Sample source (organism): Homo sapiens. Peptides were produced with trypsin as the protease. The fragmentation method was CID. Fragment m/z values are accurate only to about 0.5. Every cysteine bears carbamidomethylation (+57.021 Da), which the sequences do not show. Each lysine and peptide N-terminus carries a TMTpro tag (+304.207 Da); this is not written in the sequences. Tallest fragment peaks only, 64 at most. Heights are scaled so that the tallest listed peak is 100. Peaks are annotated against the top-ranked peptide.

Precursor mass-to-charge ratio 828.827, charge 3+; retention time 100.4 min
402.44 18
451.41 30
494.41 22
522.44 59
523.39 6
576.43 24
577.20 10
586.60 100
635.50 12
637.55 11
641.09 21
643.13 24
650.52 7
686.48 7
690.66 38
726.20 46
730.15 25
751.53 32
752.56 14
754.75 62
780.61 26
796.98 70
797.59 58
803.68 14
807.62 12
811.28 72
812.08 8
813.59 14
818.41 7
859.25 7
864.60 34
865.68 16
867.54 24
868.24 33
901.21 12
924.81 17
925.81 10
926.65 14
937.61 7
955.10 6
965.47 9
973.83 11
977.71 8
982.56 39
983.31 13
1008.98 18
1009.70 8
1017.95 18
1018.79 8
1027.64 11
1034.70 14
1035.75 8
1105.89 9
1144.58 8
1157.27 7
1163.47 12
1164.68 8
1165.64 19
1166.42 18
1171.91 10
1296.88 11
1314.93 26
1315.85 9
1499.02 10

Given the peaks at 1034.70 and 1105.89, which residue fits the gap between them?
With a residue mass of 71.04, alanine (A) matches the gap of 71.19.

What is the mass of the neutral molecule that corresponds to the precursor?
(m/z − 1.00728) × 3 = 2483.459 Da.

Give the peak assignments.
y1 +K = 451.41; y2 +A = 522.44; y3 +D = 637.55; y4 +N = 751.53; y5 +I = 864.60; y6 +I = 977.71; y7 +G = 1034.70; y8 +A = 1105.89; b5++ = 576.43; b6++ +E = 641.09; b7++ +V = 690.66; b8++ +A = 726.20; b9++ +G = 754.75; b10++ +I = 811.28; b11++ +I = 867.54; b12++ +N = 924.81; b14++ +DA = 1017.95; y2 13C = 523.39; y4 13C = 752.56; y5 13C = 865.68; y7 13C = 1035.75

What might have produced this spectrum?
KEGLDEVAGIINDAK, secure

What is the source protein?
Cytoskeleton-associated protein 5 (CKAP5, Q14008), residues 878 to 892.

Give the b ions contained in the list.
b5, b6, b7, b8, b9, b10, b11, b12 and b14.